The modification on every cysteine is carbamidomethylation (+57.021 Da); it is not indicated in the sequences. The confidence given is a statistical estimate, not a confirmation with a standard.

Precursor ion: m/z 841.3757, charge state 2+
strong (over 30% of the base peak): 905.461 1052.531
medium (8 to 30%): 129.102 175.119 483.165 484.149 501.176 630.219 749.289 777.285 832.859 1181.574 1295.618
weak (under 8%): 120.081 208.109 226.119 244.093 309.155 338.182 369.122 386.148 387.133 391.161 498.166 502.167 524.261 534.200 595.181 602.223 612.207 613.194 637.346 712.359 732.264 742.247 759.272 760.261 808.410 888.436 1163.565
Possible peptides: unassigned
Neutral mass: 1680.737 Da

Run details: Material from Nematostella vectensis was analysed. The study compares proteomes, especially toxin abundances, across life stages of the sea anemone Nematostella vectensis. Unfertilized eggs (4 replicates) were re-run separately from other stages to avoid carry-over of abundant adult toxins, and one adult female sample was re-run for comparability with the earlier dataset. Peptides were generated by digestion with trypsin. Recorded with HCD fragmentation (instrument: Q Exactive).